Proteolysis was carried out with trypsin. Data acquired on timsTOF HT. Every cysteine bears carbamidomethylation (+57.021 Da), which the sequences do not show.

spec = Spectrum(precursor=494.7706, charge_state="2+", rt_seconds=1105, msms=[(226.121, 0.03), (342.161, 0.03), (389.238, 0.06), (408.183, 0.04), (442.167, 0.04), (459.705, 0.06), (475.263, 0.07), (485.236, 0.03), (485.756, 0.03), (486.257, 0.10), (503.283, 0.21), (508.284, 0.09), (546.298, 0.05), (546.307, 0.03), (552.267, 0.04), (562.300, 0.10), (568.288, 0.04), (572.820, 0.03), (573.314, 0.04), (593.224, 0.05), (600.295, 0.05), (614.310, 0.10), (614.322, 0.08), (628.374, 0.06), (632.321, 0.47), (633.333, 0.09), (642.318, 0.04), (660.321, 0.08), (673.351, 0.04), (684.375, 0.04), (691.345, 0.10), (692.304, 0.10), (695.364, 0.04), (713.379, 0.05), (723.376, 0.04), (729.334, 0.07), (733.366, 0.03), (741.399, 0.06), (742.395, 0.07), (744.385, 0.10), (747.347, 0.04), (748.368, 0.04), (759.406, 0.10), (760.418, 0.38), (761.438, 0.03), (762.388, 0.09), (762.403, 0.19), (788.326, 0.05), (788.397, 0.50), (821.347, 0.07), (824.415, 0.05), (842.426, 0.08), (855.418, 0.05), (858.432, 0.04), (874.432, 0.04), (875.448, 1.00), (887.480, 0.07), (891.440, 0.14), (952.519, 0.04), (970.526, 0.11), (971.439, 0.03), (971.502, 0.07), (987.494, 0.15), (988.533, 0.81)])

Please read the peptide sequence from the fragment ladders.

From precursor m/z 494.7706 and charge 2+, the neutral mass comes to 987.527 Da.

Reading the y ions from the C-terminus, with water plus a proton (19.018) as the start:
y? 389.238: +370.220 = residues left unassigned
y? 503.283: +114.045 = perhaps N, or G + G
y? 632.321: +129.038 = E
y? 760.418: +128.097 = K
y? 875.448: +115.030 = D
Whole peptide (MH+) minus the last y ion: 113.09 = L/I

Start at 1.007 (a proton) and follow the b series from the N-terminus:
b? 486.257: +485.250 = residues left unassigned
b? 600.295: +114.038 = perhaps N, or G + G
b? 713.379: +113.084 = L/I
b? 842.426: +129.047 = E
Between the last b ion and the whole peptide (MH+ - H2O): 128.10 = K

The steps fix LDKE[114.038 Da]LEK, where a mass stands for residues that they leave open. Read L as L or I.

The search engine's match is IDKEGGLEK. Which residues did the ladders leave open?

114.038: GG, 114.043 by calculation
Total: 987.524 Da calculated, 987.527 Da from the precursor.

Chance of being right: 99%
Ions assigned: 389.238 is y3, 485.756 is prec-18^2, 486.257 is b4, 503.283 is y5, 600.295 is b6, 614.310 is y6-18, 632.321 is y6, 695.364 is b7-18, 713.379 is b7, 742.395 is y7-18, 760.418 is y7, 824.415 is b8-18, 842.426 is b8, 858.432 is y8-17, 875.448 is y8, 988.533 is prec